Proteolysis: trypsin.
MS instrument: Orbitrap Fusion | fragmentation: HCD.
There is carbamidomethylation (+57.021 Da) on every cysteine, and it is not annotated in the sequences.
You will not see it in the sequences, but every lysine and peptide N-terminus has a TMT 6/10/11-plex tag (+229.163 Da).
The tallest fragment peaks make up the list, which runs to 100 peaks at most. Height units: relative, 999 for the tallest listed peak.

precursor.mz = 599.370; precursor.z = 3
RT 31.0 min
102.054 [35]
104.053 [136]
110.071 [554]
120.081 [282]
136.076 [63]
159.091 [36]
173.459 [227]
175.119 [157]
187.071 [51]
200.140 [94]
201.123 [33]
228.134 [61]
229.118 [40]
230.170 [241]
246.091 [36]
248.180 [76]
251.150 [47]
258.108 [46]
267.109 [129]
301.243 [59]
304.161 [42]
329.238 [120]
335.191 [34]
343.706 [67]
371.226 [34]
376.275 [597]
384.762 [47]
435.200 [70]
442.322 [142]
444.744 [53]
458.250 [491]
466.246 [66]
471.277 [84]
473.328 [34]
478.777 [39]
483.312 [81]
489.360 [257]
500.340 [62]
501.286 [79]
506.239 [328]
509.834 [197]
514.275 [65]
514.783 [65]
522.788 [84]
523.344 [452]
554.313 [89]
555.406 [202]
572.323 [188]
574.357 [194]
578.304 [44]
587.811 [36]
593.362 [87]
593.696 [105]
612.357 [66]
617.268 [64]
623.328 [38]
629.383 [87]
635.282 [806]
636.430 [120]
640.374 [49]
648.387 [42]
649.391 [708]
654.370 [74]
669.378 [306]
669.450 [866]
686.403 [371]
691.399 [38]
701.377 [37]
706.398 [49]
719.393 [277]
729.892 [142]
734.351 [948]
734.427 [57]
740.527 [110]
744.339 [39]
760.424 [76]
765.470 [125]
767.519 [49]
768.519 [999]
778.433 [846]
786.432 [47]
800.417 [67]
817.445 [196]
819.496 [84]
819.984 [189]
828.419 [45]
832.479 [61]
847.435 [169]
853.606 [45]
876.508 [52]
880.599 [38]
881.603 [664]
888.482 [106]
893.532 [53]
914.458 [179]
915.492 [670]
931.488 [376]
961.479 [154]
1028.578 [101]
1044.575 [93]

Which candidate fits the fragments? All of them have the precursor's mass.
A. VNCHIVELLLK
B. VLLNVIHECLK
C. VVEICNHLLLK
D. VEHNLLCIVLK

Best fit: B

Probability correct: 99%
Assignments: 102.054 [immonium E], 110.071 [immonium H], 200.140 [int. LN-CO], 228.134 [int. LN], 230.170 [tag ion], 251.150 [int. IH], 267.109 [int. HE], 301.243 [a1+], 329.238 [b1+], 376.275 [y1+], 442.322 [b2+], 458.250 [y5++], 489.360 [y2+], 509.834 [b7++], 555.406 [b3+], 574.357 [b8++], 593.362 [precursor-H2O+++], 593.696 [precursor-NH3+++], 649.391 [y3+], 654.370 [b9++], 669.378 [y9-NH3++], 669.450 [b4+], 734.427 [y10++], 740.527 [a5+], 760.424 [y4-H2O+], 768.519 [b5+], 778.433 [y4+], 853.606 [a6+], 881.603 [b6+], 915.492 [y5+], 1028.578 [y6+]